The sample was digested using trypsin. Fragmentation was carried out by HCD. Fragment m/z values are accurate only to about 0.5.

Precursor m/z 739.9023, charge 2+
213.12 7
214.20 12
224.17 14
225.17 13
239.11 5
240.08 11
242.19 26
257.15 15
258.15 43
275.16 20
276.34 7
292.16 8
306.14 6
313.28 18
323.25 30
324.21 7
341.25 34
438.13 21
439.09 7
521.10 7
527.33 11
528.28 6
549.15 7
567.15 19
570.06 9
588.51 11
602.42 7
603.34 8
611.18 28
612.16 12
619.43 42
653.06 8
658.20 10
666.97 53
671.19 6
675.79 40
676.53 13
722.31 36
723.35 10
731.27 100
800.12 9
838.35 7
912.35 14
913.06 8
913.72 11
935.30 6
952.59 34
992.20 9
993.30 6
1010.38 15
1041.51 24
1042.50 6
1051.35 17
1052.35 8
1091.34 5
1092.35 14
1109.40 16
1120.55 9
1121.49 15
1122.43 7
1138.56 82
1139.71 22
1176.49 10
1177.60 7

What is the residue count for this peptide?
Residue count: 12.

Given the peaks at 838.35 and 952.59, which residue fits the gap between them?
The peaks are 114.24 apart, matching asparagine (N) with residue mass 114.04.

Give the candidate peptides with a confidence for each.
KLVSVNRDEYQK
Confidence: very high, 99%
Not ruled out: -

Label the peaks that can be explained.
a2 = 214.20, b2-H2O = 224.17, b2 = 242.19, y2-H2O = 257.15, y2-NH3 = 258.15, y2 = 275.16, a3 = 313.28, b3-H2O = 323.25, b3 = 341.25, y3 = 438.13, y3 M+1 = 439.09, b5 = 527.33, y4 = 567.15, y9^2 = 570.06, y10^2 = 619.43, b11^2 or y11-H2O^2 = 666.97, y11^2 = 675.79, precursor-H2O^2 = 731.27, y6 = 838.35, y7 = 952.59, b9 = 1041.51, b9 M+1 = 1042.50, y9-H2O = 1120.55, y9-NH3 = 1121.49, y9-NH3 M+1 = 1122.43, y9 = 1138.56, y9 M+1 = 1139.71

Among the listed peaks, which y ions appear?
y2, y3, y4, y6, y7, y9, y10 and y11.

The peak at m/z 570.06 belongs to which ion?
Ion y9^2 is the peak at m/z 570.06: the last 9 residues (SVNRDEYQK), charge 2+.